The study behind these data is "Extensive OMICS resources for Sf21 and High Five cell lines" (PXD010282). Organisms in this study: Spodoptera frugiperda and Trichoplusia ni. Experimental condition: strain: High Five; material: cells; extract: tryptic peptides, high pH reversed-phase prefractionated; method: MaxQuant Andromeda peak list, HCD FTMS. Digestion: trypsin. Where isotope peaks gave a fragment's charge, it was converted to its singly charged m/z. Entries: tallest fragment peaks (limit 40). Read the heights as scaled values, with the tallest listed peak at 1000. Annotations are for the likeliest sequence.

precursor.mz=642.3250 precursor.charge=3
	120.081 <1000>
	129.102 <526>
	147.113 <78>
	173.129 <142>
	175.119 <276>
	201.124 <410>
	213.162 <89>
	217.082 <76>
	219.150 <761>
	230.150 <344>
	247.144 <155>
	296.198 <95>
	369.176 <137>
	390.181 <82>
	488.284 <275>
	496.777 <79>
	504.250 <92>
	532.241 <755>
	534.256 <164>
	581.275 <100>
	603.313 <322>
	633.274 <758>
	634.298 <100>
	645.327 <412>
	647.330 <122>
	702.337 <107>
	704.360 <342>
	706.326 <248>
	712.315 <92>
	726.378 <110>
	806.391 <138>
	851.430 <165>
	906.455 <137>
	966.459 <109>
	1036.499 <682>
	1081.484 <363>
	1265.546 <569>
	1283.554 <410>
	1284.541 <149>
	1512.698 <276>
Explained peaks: 175.119 is y1; 488.284 is y4; 603.313 is y5; 704.360 is y6; 851.430 is y7; 966.459 is y8; 1081.484 is y9; 1283.554 is y10; 706.326 is y11(2+); 1512.698 is y12; 806.391 is y13(2+); 906.455 is y15(2+); 201.124 is b2; 532.241 is y9-H2O(2+); 1265.546 is y10-H2O; 633.274 is y10-H2O(2+); 296.198 is b3-H2O; 173.129 is a2; 213.162 is internal LV; 217.082 is internal TD; 230.150 is internal TK; 120.081 is Imm-F
Peptide call: LSLVTKW(+15.99)DDFTDALER
Chance of being right: 0.90
Elemental formula: C86H133N21O29
Calculated monoisotopic mass: 1923.9578 Da
Precursor error: -2.4 ppm
Explained intensity: 65%
Backbone bonds with an ion: 13 of 15
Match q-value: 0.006
Source protein: Bifunctional glutamate/proline--tRNA ligase (LOC113498448, A0A7E5W0U1)
Protein positions: 1614-1629
Organism: Trichoplusia ni
Measured neutral mass: 1923.953 Da